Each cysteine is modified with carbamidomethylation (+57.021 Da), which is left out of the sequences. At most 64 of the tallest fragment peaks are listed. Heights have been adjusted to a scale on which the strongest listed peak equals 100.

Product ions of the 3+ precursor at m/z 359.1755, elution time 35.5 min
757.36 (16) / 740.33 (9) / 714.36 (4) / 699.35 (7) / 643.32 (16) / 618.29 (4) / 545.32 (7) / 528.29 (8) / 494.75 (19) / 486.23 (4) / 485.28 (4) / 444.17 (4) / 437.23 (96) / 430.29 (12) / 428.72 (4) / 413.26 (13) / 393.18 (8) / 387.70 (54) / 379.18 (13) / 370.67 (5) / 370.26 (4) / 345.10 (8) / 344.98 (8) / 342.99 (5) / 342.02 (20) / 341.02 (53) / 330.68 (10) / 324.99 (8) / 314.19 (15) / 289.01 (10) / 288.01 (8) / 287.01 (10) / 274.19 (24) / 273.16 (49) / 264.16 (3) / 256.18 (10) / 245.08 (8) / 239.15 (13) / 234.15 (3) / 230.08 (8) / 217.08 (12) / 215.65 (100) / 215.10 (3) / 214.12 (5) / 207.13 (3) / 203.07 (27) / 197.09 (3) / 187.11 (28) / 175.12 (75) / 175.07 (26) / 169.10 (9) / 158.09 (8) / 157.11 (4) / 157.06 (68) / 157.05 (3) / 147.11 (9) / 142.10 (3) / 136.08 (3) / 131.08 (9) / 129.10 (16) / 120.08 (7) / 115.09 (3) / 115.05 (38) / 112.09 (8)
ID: SDVNDDVRR [99%]
Chemical formula: C41H70N16O18; Theoretical neutral mass: 1074.5054 Da; Backbone bonds with an ion: 7 of 8; Precursor neutral mass: 1074.505 Da
Labelled peaks:
215.65 y3(2+)
437.23 y7(2+)
175.12 y1
387.70 y6(2+)
273.16 y4(2+)
187.11 internal-DV-CO
203.07 b2
175.07 a2
494.75 y8(2+)
757.36 y6-NH3
643.32 y5-NH3
314.19 y2-NH3
413.26 y3-NH3
379.18 y6-NH3(2+)
430.29 y3
256.18 internal-VR
330.68 y5(2+)
112.09 imm(R-NH3)
230.08 internal-ND
158.09 y1-NH3
345.10 internal-NDD
528.29 y4-NH3
545.32 y4
214.12 internal-VN
428.72 y7-NH3(2+)
444.17 internal-DVND
157.11 y1-H2O
486.23 y8-NH3(2+)
215.10 internal-DV
207.13 y3-NH3(2+)
264.16 y4-H2O(2+)

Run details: Material from Homo sapiens was analysed. Fragmentation used: HCD.